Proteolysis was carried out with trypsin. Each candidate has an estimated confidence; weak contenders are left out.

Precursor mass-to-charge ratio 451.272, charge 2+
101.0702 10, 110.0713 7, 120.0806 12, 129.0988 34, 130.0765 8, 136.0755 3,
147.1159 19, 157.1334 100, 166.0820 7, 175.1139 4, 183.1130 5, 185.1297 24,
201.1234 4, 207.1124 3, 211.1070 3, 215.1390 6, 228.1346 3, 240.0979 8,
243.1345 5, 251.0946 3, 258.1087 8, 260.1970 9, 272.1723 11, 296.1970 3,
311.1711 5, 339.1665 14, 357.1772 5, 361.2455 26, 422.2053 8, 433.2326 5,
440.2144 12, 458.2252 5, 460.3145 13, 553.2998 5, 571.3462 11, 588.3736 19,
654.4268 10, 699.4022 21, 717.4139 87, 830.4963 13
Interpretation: ALEQVTLK (almost certain)
PTMs: none
Elemental formula: C40H72N10O13
Theoretical neutral mass: 900.5280 Da
Intensity explained: 71%
Bonds covered: 6 of 7
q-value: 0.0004
Observed mass: 900.529 Da
Stretches of unproven order: L7-K8
Peak identities:
Q immonium 101.0702
a2 157.1334
int. VT-H2O 183.1130
b2 185.1297
int. VT 201.1234
int. TL 215.1390
int. QV 228.1346
int. EQ-H2O 240.0979
int. LE 243.1345
int. EQ 258.1087
y2 260.1970
int. EQV-H2O 339.1665
int. EQV 357.1772
y3 361.2455
int. EQVT 458.2252
y4 460.3145
y5-NH3 571.3462
y5 588.3736
y6-H2O 699.4022
y6 717.4139
y7 830.4963